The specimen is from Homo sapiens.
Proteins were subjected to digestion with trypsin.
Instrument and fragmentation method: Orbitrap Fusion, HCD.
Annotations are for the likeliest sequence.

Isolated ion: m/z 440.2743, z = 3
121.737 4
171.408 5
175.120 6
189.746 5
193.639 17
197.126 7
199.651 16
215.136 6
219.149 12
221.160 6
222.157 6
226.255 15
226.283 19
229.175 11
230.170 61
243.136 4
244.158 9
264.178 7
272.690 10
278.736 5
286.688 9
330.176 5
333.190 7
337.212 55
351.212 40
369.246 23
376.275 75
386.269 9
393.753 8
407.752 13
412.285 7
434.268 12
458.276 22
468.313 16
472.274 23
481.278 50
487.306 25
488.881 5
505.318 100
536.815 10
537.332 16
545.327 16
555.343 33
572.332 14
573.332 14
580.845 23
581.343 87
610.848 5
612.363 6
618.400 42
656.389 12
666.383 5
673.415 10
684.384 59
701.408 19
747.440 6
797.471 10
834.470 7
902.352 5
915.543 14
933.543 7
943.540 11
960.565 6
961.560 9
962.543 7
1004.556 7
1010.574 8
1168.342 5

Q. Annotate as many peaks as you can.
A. {"b1++": 193.64, "tag ion": 230.17, "internal EL": 243.14, "y2-H2O++": 244.16, "b3++": 286.69, "b4++": 351.21, "y1": 376.28, "b1": 386.27, "b5++": 407.75, "p-H2O+++": 434.27, "y6-H2O++": 458.28, "b2-NH3": 468.31, "b6++": 472.27, "y2-H2O": 487.31, "y2": 505.32, "b3-NH3": 555.34, "y3": 618.40, "a4": 673.42, "b4-NH3": 684.38, "b4": 701.41, "y4": 747.44, "b5-NH3": 797.47, "y5": 834.47, "y6-H2O": 915.54, "y6": 933.54, "b6": 943.54}

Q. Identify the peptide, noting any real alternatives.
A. [TMT6plex]-RVSELEK[TMT6plex]
Conf.: 99%
Alternatives: none

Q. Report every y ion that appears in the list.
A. y1, y2, y3, y4, y5 and y6.